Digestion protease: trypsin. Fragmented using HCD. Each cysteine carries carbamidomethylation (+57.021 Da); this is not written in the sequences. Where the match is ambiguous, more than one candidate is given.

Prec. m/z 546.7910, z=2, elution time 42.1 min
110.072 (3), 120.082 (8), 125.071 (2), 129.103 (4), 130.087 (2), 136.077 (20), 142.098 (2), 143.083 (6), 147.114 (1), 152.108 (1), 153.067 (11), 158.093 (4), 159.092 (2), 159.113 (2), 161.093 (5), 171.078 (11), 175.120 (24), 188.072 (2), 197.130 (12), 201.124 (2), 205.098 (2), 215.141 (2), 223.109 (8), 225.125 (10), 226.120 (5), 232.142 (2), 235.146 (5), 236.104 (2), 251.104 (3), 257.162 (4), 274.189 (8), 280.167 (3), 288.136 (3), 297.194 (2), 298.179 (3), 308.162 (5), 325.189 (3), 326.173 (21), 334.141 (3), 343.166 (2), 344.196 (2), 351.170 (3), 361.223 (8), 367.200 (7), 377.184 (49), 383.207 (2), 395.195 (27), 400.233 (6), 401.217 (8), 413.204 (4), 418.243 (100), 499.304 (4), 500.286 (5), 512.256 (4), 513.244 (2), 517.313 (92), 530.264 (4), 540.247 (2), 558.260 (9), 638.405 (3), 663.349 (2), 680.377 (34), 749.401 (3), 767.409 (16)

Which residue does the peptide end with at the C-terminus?
It is arginine (R).

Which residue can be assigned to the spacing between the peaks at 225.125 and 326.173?
The gap comes to 101.048. The residue that fits is threonine (T), residue mass 101.048.

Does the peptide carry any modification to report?
Yes. To report: cyclisation to pyroglutamate on the N-terminus.

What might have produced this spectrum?
(-17.03)-QLTSYVGSVR - confident, 99%

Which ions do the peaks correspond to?
175.120 y1, 274.189 y2, 361.223 y3, 418.243 y4, 517.313 y5, 680.377 y6, 767.409 y7, 225.125 b2, 326.173 b3, 413.204 b4, 158.093 y1-NH3, 257.162 y2-NH3, 344.196 y3-NH3, 400.233 y4-H2O, 401.217 y4-NH3, 499.304 y5-H2O, 500.286 y5-NH3, 663.349 y6-NH3, 749.401 y7-H2O, 308.162 b3-H2O, 395.195 b4-H2O, 558.260 b5-H2O, 197.130 a2, 298.179 a3, 215.141 int(LT), 223.109 int(SY-CO), 251.104 int(SY), 136.077 Y immonium

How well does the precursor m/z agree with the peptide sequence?
Calculation gives m/z 546.7878, hence an error of +5.8 ppm.

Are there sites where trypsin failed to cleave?
Missed sites: 0.

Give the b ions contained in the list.
b2, b3 and b4.